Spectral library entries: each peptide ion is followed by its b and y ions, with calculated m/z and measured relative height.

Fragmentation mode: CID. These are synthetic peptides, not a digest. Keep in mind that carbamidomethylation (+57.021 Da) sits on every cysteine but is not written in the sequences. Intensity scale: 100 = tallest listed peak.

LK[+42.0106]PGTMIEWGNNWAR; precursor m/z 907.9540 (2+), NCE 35
284.1969 (5) [b2], 660.3212 (1) [y5], 670.3593 (2) [b6], 717.3427 (4) [y6]
717.8328 (1) [y12^2+], 766.3592 (100) [y13^2+], 783.4433 (2) [b7], 851.4119 (1) [y14^2+]
1032.4646 (6) [y8], 1098.5652 (2) [b9], 1145.5487 (4) [y9], 1155.5867 (1) [b10]
1276.5891 (2) [y10], 1531.7111 (35) [y13]

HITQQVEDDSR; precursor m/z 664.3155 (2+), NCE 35
251.1503 (30) [b2], 262.1510 (13) [y2], 352.1979 (2) [b3], 377.1779 (12) [y3]
480.2565 (4) [b4], 492.2049 (6) [y4], 595.7860 (3) [y10^2+], 608.3151 (6) [b5]
621.2474 (12) [y5], 707.3835 (8) [b6], 720.3159 (11) [y6], 836.4261 (4) [b7]
848.3745 (7) [y7], 951.4531 (11) [b8], 976.4330 (9) [y8], 1066.4800 (14) [b9]
1077.4807 (100) [y9], 1190.5648 (10) [y10]

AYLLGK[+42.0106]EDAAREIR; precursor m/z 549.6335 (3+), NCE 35
235.1077 (16) [b2], 288.2030 (2) [y2], 348.1918 (25) [b3], 358.2141 (1) [y6^2+]
415.7276 (2) [y7^2+], 461.2758 (13) [b4], 480.2489 (4) [y8^2+], 518.2973 (5) [b5]
537.7769 (3) [b10^2+], 565.3016 (7) [y9^2+], 593.8124 (100) [y10^2+], 650.3544 (53) [y11^2+]
680.3488 (2) [b12^2+], 688.4028 (3) [b6], 706.8964 (85) [y12^2+], 788.4281 (2) [y13^2+]

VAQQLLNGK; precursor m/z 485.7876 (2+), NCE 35
147.1128 (6) [y1], 171.1128 (12) [b2], 204.1343 (12) [y2], 299.1714 (19) [b3]
318.1772 (50) [y3], 400.7349 (100) [y7^2+], 427.2299 (12) [b4], 431.2613 (44) [y4]
436.2534 (19) [y8^2+], 540.3140 (31) [b5], 544.3453 (25) [y5], 653.3981 (38) [b6]
672.4039 (44) [y6], 767.4410 (6) [b7], 800.4625 (31) [y7], 871.4996 (6) [y8]

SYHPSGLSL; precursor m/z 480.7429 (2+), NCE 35
219.1339 (63) [y2], 251.1026 (2) [b2], 332.2180 (1) [y3], 371.6796 (3) [b7^2+]
388.1616 (15) [b3], 389.2395 (4) [y4], 415.1956 (49) [b8^2+], 437.2269 (1) [y8^2+]
572.2463 (3) [b5], 573.3243 (18) [y6], 629.2678 (3) [b6], 710.3832 (5) [y7]
742.3519 (100) [b7], 829.3839 (68) [b8]

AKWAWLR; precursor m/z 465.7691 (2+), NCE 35
175.1190 (8) [y1], 200.1394 (21) [b2], 229.1315 (1) [b4^2+], 288.2030 (6) [y2]
366.2030 (3) [y5^2+], 386.2187 (13) [b3], 430.2505 (15) [y6^2+], 457.2558 (32) [b4]
474.2823 (13) [y3], 545.3195 (32) [y4], 643.3351 (3) [b5], 731.3987 (100) [y5]
756.4191 (4) [b6]

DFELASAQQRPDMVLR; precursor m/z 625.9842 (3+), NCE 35
263.1026 (15) [b2], 288.2030 (1) [y2], 365.6995 (2) [y6^2+], 392.1452 (22) [b3]
443.7500 (6) [y7^2+], 505.2293 (21) [b4], 507.7793 (13) [y8^2+], 571.8086 (18) [y9^2+]
573.7805 (18) [b10^2+], 576.2664 (26) [b5], 607.3271 (26) [y10^2+], 650.8431 (78) [y11^2+]
663.2985 (7) [b6], 686.3617 (100) [y12^2+], 730.3916 (12) [y6], 734.3356 (6) [b7]
742.9037 (66) [y13^2+], 794.8748 (1) [b14^2+], 807.4250 (81) [y14^2+], 851.4169 (1) [b15^2+]
862.3941 (2) [b8], 880.9592 (2) [y15^2+], 886.4927 (2) [y7], 990.4527 (3) [b9]

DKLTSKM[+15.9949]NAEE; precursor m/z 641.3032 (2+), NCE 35
244.1292 (4) [b2], 277.1030 (5) [y2], 357.2133 (4) [b3], 410.7153 (4) [b7^2+]
458.2609 (5) [b4], 462.1831 (4) [y4], 467.7368 (5) [b8^2+], 503.2553 (9) [b9^2+]
519.7422 (16) [y9^2+], 545.2930 (5) [b5], 567.7766 (56) [b10^2+], 583.7897 (100) [y10^2+]
609.2184 (78) [y5], 673.3879 (4) [b6], 737.3134 (4) [y6], 824.3455 (11) [y7]
925.3931 (18) [y8], 934.4662 (4) [b8], 1005.5034 (24) [b9], 1038.4772 (18) [y9]
1134.5459 (4) [b10]

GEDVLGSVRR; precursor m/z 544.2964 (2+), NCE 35
175.1190 (9) [y1], 187.0713 (5) [b2], 287.6746 (3) [y5^2+], 302.0983 (13) [b3]
331.2201 (1) [y2], 344.2166 (7) [y6^2+], 393.7509 (100) [y7^2+], 401.1667 (6) [b4]
430.2885 (3) [y3], 451.2643 (53) [y8^2+], 457.2405 (1) [b9^2+], 514.2507 (7) [b5]
517.3205 (3) [y4], 574.3420 (11) [y5], 687.4260 (5) [y6], 913.4738 (13) [b9]